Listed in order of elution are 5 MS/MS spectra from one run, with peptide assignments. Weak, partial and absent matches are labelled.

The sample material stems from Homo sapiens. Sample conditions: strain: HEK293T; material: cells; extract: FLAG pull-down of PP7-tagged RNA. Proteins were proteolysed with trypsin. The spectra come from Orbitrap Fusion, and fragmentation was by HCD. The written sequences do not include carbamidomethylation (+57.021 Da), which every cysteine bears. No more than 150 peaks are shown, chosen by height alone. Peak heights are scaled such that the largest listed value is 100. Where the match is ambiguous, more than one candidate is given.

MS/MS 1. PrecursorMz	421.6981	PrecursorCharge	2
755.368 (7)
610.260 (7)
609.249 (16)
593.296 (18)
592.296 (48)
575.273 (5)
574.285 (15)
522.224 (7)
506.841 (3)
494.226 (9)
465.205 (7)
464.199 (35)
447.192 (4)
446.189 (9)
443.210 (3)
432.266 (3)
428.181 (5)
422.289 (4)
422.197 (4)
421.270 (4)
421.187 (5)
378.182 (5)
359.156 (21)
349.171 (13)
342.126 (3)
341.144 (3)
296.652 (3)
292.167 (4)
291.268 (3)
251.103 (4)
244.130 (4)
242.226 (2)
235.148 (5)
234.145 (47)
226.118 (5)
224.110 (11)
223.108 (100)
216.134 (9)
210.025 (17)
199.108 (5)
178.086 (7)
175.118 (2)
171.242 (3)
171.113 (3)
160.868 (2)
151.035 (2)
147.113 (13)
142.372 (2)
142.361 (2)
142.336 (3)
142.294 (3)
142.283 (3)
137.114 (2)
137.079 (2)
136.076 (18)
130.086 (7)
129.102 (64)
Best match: SYKDDSK 99%
Modified residues: none; Elemental formula: C35H55N9O15; Source protein: Bcl-2-associated transcription factor 1 (BCLAF1, Q9NYF8); Measured neutral mass: 841.382 Da
Matched peaks: 129.10 is y1-H2O, 130.09 is y1-NH3, 136.08 is Imm-Y, 137.08 is Imm-Y 13C, 147.11 is y1, 216.13 is y2-H2O, 223.11 is a2, 224.11 is a2 13C, 234.15 is y2, 235.15 is y2 13C, 244.13 is internal KD, 251.10 is b2, 292.17 is internal YK, 296.65 is y5++, 349.17 is y3, 359.16 is internal KDD, 378.18 is y6++, 446.19 is y4-H2O, 447.19 is y4-H2O 13C, 464.20 is y4, 465.21 is y4 13C, 494.23 is b4, 522.22 is internal YKDD, 574.29 is y5-H2O, 575.27 is y5-NH3, 592.30 is y5, 593.30 is y5 13C, 609.25 is b5, 755.37 is y6

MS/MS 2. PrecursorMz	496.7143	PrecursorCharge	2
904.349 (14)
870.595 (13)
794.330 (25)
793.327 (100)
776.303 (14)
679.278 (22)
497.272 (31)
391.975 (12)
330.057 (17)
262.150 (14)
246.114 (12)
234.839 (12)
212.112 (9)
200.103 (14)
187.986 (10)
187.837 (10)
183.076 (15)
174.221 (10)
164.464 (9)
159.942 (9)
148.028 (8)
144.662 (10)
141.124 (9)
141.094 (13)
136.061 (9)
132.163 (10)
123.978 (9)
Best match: AQNCQESR 90%
Modified residues: only the fixed ones; Elemental formula: C36H61N15O16S; Source protein: CWF19-like protein 2 (CWF19L2, Q2TBE0); Measured neutral mass: 991.414 Da
Matched peaks: 183.08 is b2-NH3, 200.10 is b2, 262.15 is y2, 679.28 is y5, 776.30 is y6-NH3, 793.33 is y6, 794.33 is y6 13C, 904.35 is y7-NH3

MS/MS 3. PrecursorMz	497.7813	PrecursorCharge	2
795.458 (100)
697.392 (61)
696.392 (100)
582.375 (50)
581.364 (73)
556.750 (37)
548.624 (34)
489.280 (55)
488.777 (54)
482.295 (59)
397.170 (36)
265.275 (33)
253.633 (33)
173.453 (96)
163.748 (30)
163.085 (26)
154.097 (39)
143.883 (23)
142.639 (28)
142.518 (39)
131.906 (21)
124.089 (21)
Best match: unidentified
Measured neutral mass: 993.548 Da

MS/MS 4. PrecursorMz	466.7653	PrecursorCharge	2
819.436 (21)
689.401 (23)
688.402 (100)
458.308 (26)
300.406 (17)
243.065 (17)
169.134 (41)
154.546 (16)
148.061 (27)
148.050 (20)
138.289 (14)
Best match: LMTEILGR 90%
Modified residues: none; Elemental formula: C40H73N11O12S; Source protein: Cleavage and polyadenylation specificity factor subunit 5 (NUDT21, O43809); Measured neutral mass: 931.516 Da
Matched peaks: 458.31 is y4, 688.40 is y6, 689.40 is y6 13C, 819.44 is y7

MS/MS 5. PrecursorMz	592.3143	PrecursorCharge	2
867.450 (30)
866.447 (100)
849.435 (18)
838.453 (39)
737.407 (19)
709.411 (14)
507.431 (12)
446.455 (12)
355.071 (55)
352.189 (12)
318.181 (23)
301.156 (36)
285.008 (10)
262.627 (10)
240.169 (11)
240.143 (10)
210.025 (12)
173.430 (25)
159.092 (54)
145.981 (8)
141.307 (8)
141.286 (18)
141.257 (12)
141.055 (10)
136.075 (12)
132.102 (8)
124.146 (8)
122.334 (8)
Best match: VAFFGRTSNGK 60%; or other 40%
Measured neutral mass: 1182.614 Da
Matched peaks: 301.16 is y3-NH3, 318.18 is b3, 838.45 is a8, 849.44 is b8-NH3, 866.45 is b8, 867.45 is b8 13C